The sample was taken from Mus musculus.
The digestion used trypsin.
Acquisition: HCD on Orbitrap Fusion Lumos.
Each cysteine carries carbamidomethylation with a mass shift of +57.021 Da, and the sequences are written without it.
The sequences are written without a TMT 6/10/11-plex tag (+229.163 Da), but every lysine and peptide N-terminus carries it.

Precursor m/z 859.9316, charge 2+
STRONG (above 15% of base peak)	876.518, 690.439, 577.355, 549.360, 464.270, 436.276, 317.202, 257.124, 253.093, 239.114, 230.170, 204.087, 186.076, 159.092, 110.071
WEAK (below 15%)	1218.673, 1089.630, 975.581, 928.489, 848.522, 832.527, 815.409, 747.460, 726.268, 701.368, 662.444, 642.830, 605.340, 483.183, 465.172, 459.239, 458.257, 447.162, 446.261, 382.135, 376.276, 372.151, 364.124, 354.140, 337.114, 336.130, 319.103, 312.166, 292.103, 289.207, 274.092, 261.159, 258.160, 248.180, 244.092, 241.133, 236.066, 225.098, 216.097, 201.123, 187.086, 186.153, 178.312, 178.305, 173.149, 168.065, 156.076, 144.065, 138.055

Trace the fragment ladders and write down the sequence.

The 2+ precursor ion, m/z 859.9316, has neutral mass 1717.849 Da.

b ions: N-terminus first, starting mass one proton (1.007):
b1 317.202: +316.195 = S with the terminal +229.16
b2 464.270: +147.068 = F
b3 577.355: +113.085 = L/I
b4 690.439: +113.084 = L/I
b5 876.518: +186.079 = W
b6 975.581: +99.063 = V
b7 1089.630: +114.049 = N
b8 1218.673: +129.043 = E
The gap from the last b ion to the whole peptide (MH+, less water) is 482.17, which corresponds to a gap, not read here

Sequence with mass gaps: SFLLWVNE(482.17 Da). I and L are not distinguished.

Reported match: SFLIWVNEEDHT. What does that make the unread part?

EDHT accounts for the 482.17 gap (calc. 482.176).
Total: 1717.851 Da calculated, 1717.849 Da from the precursor.

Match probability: 0.99
Peak identities: 110.071 imm. H, 159.092 imm. W, 216.097 NE-CO internal, 225.098 DH-CO internal, 230.170 tag ion, 239.114 y2-H2O, 244.092 NE internal, 253.093 DH internal, 257.124 y2, 261.159 FL internal, 289.207 a1, 317.202 b1, 354.140 y3-H2O, 364.124 EDH-H2O internal, 372.151 y3, 382.135 EDH internal, 436.276 a2, 446.261 b2-H2O, 464.270 b2, 483.183 y4-H2O, 549.360 a3, 577.355 b3, 662.444 a4, 690.439 b4, 726.268 y6-H2O, 848.522 a5, 876.518 b5, 975.581 b6, 1089.630 b7, 1218.673 b8